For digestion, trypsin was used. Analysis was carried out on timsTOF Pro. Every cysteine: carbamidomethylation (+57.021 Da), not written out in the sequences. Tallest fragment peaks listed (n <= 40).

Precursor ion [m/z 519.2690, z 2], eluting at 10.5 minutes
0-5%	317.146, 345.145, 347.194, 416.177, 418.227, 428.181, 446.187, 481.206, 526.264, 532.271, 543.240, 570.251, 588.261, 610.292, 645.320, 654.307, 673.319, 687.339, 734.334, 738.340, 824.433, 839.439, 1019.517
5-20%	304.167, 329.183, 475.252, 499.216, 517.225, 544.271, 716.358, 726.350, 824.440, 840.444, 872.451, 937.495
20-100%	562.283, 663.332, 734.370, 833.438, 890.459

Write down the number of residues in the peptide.
Its length is 11 residues.

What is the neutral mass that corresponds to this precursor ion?
By the relation M = (m/z − 1.00728) × 2, M is 1036.523 Da.

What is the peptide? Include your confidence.
FGVATSGAEAK, probability 99%

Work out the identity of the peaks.
b3 = 304.167 | internal ATSG = 317.146 | y3-H2O = 329.183 | y3 = 347.194 | y4 = 418.227 | y5 = 475.252 | y6-H2O = 544.271 | y6 = 562.283 | y7-H2O = 645.320 | y7 = 663.332 | y8-H2O = 716.358 | y8 = 734.370 | y9 = 833.438 | y10-H2O = 872.451 | y10 = 890.459

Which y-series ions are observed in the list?
y3, y4, y5, y6, y7, y8, y9 and y10.

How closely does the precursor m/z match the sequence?
Calculated m/z 519.2667 implies an error of +4.4 ppm.

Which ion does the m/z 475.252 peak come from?
m/z 475.252 = y5; the last 5 residues (GAEAK), charge 1+.